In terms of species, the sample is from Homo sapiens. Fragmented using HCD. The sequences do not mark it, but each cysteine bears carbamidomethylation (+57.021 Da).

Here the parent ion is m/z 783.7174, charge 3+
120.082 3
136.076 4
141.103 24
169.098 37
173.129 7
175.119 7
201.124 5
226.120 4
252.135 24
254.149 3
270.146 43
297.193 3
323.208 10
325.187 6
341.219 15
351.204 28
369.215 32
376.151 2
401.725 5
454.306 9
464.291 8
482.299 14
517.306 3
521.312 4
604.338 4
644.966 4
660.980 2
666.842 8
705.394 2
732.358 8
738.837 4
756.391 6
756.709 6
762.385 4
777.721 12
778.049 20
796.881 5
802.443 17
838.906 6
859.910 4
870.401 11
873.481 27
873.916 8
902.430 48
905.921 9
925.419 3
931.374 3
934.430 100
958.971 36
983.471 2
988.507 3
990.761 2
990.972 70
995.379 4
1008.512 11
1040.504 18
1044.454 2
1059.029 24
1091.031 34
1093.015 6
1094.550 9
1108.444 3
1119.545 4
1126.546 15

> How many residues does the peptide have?
The peptide has 23 residues.

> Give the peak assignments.
a2 141.103; b2 169.098; y2-H2O 201.124; b3-H2O 252.135; b3 270.146; a4 341.219; b4-H2O 351.204; b4 369.215; a5 454.306; b5-H2O 464.291; b5 482.299; b6-H2O 521.312; y13^2 666.842; y14^2 732.358; p-CH4SO^3 762.385; p-H2O^3 777.721; p-NH3^3 778.049; y15^2 796.881; y16^2 870.401; y17-CH4SO^2 873.916; y18-CH4SO^2 902.430; y17^2 905.921; y18-H2O^2 925.419; y18^2 934.430; y19-CH4SO^2 958.971; y19^2 990.972; y20-CH4SO^2 1008.512; y20^2 1040.504; y21-CH4SO^2 1059.029; y21^2 1091.031; y22-CH4SO^2 1094.550; y11 1119.545; y22^2 1126.546

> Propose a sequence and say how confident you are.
{"PATVLGAM(+15.99)EMGRRMDAPTSAAVT": "very strong, 98%"}

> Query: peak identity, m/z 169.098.
m/z 169.098 is identified as b2, representing the first 2 residues (PA), charge 1+.